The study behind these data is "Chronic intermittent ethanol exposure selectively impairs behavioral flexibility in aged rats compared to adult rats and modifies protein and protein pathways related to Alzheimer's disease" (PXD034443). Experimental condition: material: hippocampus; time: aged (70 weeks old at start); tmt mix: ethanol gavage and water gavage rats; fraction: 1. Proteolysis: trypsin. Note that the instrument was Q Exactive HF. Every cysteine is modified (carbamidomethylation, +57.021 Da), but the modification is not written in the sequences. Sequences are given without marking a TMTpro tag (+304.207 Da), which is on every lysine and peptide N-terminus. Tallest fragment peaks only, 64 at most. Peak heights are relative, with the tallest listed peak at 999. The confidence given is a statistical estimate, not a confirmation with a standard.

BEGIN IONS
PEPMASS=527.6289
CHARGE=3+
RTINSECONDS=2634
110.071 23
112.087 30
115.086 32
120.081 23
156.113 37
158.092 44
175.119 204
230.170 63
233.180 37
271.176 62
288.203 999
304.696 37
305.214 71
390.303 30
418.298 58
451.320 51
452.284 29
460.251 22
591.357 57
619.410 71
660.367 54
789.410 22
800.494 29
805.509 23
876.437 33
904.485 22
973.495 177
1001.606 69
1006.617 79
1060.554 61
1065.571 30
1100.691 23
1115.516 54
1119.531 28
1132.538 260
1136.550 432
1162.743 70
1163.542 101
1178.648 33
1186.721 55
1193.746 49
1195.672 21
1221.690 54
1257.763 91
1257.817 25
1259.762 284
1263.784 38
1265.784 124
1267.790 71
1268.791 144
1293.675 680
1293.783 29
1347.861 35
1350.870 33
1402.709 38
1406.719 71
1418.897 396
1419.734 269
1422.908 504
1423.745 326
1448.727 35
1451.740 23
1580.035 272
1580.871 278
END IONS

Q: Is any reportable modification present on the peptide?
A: None to report.

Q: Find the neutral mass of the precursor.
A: Multiplying (m/z − 1.00728) by 3 gives a neutral mass of 1579.865 Da.

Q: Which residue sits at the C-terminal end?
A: R (arginine).

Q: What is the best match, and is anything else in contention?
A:
1. FRPSETVGDLR (confidence 0.99)

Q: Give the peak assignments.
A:
immonium R-NH3	112.087
immonium F	120.081
y(1)-NH3	158.092
y(1)	175.119
y(2)-NH3	271.176
y(2)	288.203
b(2)++	304.696
intact tag	305.214
b(1)	452.284
y(4)	460.251
b(2)-NH3	591.357
y(6)	660.367
y(7)	789.410
y(8)	876.437
b(5)-NH3	904.485
y(9)	973.495
b(8)	1178.648
b(9)	1293.675
parent	1580.871

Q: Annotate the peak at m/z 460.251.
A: At m/z 460.251: y(4), corresponding to the last 4 residues (GDLR), charge 1+.

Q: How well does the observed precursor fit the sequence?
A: Taking 527.6287 as the calculated m/z, the error equals +0.4 ppm.

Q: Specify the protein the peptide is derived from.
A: Tether containing UBX domain for GLUT4 (Aspscr1, A6HLH6), residues 428 to 438.

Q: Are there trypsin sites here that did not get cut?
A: It has none.